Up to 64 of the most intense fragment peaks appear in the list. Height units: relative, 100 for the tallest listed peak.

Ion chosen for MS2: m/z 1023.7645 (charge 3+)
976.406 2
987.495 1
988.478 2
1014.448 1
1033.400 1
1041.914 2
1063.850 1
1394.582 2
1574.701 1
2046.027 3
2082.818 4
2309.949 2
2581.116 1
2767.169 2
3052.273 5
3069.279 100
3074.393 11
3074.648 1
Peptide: AAC[Carbamidomethyl]EGPEEHQGAEEEGEGSQGGLYEAIAGH (tentative)
Precursor neutral mass: 3068.272 Da
Assignments:
- y28³⁺, 976.406
- y10, 987.495
- b20-NH3²⁺, 1033.400
- b20²⁺, 1041.914
- y16, 1574.701
- b20, 2082.818
- b23, 2309.949
- y25, 2581.116
- y27, 2767.169
- prec, 3069.279

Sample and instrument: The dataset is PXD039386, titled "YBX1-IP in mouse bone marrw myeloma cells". Sample: Mus musculus. Conditions of this sample: material: bone marrow myeloma cells; treatment: immunoprecipitation with anti-YBX1 antibody; extract: YBX1 immunoprecipitate, in-gel trypsin digest. The digesting enzyme was trypsin. Instrument: Q Exactive HF, CID.